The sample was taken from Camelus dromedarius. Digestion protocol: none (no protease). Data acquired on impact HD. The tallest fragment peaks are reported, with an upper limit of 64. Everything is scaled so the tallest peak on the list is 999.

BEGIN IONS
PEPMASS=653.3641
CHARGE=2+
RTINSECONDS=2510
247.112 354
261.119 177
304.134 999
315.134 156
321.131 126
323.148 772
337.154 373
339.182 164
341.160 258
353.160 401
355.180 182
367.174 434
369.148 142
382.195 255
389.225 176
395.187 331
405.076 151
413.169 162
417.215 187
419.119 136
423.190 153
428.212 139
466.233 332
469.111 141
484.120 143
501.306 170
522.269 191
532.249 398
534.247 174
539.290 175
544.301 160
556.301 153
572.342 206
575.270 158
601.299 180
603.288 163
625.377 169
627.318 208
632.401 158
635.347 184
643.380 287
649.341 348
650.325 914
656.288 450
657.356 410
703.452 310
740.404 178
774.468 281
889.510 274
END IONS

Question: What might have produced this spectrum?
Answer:
- M[+15.9949]VGLDAAGKTTIL: 99%

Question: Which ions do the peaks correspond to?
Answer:
247.112 b2
304.134 b3
315.134 internal-DAAG
389.225 a4
417.215 b4
522.269 b11-H2O 2+
532.249 b5
539.290 b6-CH4SO
603.288 b6
632.401 y6
656.288 b7-H2O
703.452 y7
774.468 y8
889.510 y9

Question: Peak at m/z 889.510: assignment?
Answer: The peak at m/z 889.510 is y9: the last 9 residues (DAAGKTTIL), charge 1+.

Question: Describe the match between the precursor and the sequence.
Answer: The error is +9.7 ppm, given a calculated m/z of 653.3578.

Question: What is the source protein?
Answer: ADP-ribosylation factor 5 (Cadr_000008308, A0A5N4DYW1), residues 68 to 80 (other genes whose proteins hold it: 4).

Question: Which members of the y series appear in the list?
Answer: y6, y7, y8 and y9.